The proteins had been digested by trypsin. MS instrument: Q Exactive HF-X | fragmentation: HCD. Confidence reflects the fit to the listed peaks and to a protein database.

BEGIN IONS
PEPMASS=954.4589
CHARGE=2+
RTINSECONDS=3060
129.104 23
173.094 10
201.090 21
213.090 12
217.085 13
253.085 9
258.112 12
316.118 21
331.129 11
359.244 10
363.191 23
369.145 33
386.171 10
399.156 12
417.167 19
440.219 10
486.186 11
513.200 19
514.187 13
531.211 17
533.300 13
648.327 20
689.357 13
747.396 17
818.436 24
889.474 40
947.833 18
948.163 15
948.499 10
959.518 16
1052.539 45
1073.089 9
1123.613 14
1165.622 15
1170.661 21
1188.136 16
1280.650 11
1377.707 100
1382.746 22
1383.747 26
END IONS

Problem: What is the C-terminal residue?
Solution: Residue: lysine (K).

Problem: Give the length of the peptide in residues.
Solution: 18 amino acid residues.

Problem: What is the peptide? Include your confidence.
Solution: AEDTNPDLYAAVDAVSEK (0.99)

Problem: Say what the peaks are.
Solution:
y1-H2O: 129.10
a2: 173.09
b2: 201.09
internal PD: 213.09
internal DT: 217.09
b3: 316.12
internal DTN: 331.13
y3: 363.19
b4-H2O: 399.16
b4: 417.17
internal NPDL: 440.22
b5-H2O: 513.20
b5-NH3: 514.19
b5: 531.21
y5: 533.30
y6: 648.33
y13++: 689.36
y7: 747.40
y8: 818.44
y9: 889.47
y10: 1052.54
y11: 1165.62
y12: 1280.65
y13: 1377.71
Probably co-isolated: QEQVETNIYGSVKPDPTLSQAVDIAR, charge 3, m/z 953.50; its peaks: b2 258.11, y3 359.24, b3 386.17, y11 1170.66, y13 1382.75